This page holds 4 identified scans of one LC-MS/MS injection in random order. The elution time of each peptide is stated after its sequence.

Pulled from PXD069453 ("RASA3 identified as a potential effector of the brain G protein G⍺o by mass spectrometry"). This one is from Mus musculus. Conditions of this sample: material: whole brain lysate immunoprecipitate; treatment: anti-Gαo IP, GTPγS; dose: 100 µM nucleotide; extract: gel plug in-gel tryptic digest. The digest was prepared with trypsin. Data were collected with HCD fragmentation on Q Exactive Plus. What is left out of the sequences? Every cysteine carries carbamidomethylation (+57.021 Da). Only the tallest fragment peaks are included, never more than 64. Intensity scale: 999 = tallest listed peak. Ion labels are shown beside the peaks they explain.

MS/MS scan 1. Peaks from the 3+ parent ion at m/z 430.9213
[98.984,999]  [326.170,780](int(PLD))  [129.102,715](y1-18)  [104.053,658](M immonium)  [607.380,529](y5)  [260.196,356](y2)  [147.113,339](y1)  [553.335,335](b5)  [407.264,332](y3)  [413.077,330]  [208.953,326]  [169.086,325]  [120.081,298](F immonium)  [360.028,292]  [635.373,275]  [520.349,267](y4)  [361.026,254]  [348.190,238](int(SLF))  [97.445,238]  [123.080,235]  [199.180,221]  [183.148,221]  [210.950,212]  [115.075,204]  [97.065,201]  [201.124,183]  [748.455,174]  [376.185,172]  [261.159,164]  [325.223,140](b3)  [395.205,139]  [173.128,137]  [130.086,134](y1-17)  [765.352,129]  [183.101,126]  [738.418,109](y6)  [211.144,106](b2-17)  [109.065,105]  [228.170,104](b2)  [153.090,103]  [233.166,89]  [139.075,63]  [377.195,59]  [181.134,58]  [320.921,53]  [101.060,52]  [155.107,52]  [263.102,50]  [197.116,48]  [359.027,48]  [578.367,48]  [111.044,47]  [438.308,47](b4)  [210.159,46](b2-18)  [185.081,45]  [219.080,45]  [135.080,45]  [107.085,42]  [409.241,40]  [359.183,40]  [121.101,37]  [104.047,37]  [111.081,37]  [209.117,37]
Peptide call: KVPLDMSLFLK
Match confidence: 99%
Other contenders: none found
Elution time: 140.0 minutes

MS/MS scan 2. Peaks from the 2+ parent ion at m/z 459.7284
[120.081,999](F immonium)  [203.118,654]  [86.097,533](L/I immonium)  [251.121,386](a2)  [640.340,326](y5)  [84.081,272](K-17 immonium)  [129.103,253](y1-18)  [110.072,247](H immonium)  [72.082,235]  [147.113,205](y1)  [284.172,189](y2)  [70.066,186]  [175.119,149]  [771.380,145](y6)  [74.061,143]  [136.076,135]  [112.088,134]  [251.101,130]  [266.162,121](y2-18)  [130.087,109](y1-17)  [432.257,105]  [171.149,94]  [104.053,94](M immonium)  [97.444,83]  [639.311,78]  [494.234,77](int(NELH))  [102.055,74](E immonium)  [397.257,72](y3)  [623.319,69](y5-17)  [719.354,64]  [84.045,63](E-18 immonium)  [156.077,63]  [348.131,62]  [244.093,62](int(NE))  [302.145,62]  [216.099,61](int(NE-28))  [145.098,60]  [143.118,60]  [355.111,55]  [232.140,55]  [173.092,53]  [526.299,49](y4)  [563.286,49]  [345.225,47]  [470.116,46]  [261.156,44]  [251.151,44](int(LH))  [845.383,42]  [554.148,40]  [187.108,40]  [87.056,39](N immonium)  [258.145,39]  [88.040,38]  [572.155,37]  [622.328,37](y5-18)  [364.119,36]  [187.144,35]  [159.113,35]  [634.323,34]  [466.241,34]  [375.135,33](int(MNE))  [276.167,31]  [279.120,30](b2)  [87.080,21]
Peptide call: FMNELHK
Match confidence: 99%
Other contenders: none found
Elution time: 47.7 minutes

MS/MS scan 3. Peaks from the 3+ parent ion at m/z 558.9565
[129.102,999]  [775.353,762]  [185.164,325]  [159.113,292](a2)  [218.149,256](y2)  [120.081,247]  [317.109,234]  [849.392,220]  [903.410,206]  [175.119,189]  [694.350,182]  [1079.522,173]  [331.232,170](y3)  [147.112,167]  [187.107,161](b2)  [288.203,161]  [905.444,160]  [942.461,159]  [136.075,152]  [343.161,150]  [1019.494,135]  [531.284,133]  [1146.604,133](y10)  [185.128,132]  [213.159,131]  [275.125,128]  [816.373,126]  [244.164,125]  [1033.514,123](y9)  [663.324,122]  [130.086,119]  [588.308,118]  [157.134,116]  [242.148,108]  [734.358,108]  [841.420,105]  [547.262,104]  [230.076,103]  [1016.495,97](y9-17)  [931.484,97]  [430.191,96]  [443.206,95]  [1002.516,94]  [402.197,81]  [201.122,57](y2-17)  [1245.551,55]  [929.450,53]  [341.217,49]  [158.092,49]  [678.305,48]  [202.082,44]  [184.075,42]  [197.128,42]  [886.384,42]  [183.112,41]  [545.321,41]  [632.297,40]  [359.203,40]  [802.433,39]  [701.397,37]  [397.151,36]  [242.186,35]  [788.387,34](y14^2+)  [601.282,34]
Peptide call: VSNDIIQSKEDDIKA
Match confidence: 99%
Other contenders: none found
Elution time: 72.6 minutes

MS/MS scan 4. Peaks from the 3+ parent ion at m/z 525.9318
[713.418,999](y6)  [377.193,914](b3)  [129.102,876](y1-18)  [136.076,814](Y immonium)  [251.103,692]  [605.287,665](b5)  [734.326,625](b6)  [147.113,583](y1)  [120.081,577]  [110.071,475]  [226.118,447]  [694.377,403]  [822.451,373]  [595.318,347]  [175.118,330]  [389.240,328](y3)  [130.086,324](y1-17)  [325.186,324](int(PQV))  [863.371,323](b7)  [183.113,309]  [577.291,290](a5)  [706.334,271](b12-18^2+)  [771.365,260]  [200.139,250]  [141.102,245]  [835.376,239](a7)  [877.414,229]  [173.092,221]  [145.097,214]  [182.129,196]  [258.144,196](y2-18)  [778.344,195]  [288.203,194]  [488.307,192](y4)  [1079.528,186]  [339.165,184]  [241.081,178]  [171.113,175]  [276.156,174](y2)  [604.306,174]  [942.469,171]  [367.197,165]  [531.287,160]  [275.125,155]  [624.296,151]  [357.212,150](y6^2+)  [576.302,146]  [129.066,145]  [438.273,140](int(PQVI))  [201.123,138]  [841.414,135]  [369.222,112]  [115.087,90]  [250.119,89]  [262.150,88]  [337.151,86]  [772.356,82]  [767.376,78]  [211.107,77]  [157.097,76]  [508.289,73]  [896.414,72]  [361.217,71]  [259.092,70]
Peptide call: RYGPMEEPQVIEK
Match confidence: 99%
Other contenders: none found
Elution time: 73.9 minutes